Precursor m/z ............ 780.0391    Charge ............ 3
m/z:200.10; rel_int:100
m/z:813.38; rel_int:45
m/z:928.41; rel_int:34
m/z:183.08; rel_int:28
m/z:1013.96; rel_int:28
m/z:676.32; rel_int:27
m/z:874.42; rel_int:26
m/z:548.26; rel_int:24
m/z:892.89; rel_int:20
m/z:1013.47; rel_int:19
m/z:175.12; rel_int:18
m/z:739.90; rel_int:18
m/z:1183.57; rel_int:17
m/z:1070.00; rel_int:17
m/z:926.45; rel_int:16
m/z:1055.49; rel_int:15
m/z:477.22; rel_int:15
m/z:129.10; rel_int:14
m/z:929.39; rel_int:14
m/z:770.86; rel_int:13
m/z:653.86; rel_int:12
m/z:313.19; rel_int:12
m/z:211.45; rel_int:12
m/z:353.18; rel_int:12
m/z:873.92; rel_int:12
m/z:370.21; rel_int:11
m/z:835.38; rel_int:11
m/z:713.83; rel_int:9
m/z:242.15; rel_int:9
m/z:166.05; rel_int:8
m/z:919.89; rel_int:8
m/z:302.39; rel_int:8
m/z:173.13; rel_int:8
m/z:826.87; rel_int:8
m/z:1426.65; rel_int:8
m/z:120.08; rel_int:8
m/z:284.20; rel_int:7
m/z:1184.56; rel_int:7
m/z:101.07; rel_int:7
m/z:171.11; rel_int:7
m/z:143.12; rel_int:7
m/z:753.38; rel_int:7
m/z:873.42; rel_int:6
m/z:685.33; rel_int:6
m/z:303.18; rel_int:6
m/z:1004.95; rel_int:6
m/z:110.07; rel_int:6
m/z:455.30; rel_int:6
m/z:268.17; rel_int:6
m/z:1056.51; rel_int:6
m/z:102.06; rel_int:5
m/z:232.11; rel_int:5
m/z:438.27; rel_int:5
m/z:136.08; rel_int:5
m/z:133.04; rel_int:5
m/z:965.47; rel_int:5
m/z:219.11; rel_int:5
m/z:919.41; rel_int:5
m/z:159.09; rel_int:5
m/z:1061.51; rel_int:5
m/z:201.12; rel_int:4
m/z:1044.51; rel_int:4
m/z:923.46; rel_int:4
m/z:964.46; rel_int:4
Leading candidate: AQLGIADENGWQEIHQAC(pam)QR 0.90
Mods: propionamide on C18
Chemical formula: C98H152N32O33S
Monoisotopic mass: 2337.0920 Da
Explained intensity: 72%
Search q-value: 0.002
Order not fixed by the main ion series: A1-Q2
Peak annotations: 175.12 = y1; 303.18 = y2; 477.22 = y3; 548.26 = y4; 676.32 = y5; 813.38 = y6; 926.45 = y7; 1055.49 = y8; 1183.57 = y9; 685.33 = y10++; 1426.65 = y11; 713.83 = y11++; 770.86 = y12++; 835.38 = y13++; 892.89 = y14++; 928.41 = y15++; 1013.47 = y17++; 1070.00 = y18++; 200.10 = b2; 313.19 = b3; 370.21 = b4; 826.87 = y13-NH3++; 919.41 = y15-H2O++; 919.89 = y15-NH3++; 1004.95 = y17-NH3++; 183.08 = b2-NH3; 353.18 = b4-NH3; 143.12 = internal LG-CO; 171.11 = internal LG; 242.15 = internal QL; 284.20 = internal LGI; 101.07 = imm. Q; 102.06 = imm. E; 110.07 = imm. H; 159.09 = imm. W; 1013.96 = y17++ isotope

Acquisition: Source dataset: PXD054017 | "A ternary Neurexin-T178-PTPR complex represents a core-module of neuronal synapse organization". Species listed for the study: Mus musculus and Rattus norvegicus. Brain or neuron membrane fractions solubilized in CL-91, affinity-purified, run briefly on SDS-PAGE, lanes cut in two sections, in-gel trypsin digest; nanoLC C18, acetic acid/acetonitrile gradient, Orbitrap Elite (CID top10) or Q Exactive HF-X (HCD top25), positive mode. Conditions of this sample: material: brain membrane fraction; treatment: none (input membranes); method: Q Exactive HF-X, HCD top25. Proteolytic enzyme: trypsin. Precursors were fragmented using HCD.